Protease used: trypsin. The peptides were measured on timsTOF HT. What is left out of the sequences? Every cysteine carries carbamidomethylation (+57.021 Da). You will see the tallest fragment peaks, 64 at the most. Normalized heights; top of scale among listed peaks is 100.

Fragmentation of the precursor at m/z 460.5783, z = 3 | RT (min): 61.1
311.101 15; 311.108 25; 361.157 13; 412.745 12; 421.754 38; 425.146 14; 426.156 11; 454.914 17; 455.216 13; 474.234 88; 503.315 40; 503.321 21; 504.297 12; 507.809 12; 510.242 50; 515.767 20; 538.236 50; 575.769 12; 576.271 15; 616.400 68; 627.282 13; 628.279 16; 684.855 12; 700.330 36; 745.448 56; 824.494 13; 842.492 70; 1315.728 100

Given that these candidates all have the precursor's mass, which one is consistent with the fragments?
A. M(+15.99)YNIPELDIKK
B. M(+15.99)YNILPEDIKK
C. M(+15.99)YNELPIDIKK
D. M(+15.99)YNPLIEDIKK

A - M(+15.99)YNIPELDIKK. Series b and y, matched ions: 8 for A, 6 for B, 4 for C and 4 for D.

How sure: confident
Fragment matches:
| m/z | ion |
|---|---|
| 311.108 | b2 |
| 412.745 | y7-H2O++ |
| 421.754 | y7++ |
| 425.146 | b3 |
| 455.216 | internal PELD |
| 474.234 | b4-CH4SO |
| 503.321 | y4 |
| 510.242 | a4 |
| 538.236 | b4 |
| 616.400 | y5 |
| 700.330 | b6-CH4SO |
| 745.448 | y6 |
| 824.494 | y7-H2O |
| 842.492 | y7 |